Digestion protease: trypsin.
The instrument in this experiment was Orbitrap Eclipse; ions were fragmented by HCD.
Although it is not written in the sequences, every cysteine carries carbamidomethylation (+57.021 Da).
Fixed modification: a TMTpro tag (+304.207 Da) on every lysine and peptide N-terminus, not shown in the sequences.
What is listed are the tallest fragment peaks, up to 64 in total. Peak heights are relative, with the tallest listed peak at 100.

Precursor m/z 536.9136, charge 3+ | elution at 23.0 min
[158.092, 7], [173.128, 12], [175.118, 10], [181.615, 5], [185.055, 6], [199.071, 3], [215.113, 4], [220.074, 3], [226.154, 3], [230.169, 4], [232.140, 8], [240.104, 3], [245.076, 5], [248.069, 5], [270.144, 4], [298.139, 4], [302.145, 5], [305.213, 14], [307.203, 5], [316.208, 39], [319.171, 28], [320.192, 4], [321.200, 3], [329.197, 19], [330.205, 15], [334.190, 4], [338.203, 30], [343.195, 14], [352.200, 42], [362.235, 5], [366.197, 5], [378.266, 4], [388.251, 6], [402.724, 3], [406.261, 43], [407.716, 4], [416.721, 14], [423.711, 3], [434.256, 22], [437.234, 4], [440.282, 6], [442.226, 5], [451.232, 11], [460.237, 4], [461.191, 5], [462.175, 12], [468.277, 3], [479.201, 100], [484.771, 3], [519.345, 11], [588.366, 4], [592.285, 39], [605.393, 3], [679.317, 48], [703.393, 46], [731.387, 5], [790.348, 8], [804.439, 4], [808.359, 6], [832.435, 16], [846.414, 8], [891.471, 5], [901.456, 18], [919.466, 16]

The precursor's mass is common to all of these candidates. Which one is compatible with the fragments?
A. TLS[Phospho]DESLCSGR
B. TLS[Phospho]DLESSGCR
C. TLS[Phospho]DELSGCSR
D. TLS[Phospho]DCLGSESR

A, TLS[Phospho]DESLCSGR. Count the b and y ions that match: 10 for A, 6 for B, 7 for C and 4 for D.

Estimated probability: 99%
Fragment matches: [(158.092, "y1-NH3"), (175.118, "y1"), (215.113, "y2-NH3"), (220.074, "int(CS-CO)"), (232.140, "y2"), (240.104, "y4++"), (245.076, "int(DE)"), (248.069, "int(CS)"), (302.145, "y3-NH3"), (305.213, "cleaved tag"), (319.171, "y3"), (378.266, "a1"), (406.261, "b1"), (461.191, "y4-H2O"), (462.175, "y4-NH3"), (479.201, "y4"), (519.345, "b2"), (588.366, "b3-H3PO4"), (592.285, "y5"), (679.317, "y6"), (703.393, "b4-H3PO4"), (790.348, "y7-H2O"), (808.359, "y7"), (832.435, "b5-H3PO4"), (919.466, "b6-H3PO4")]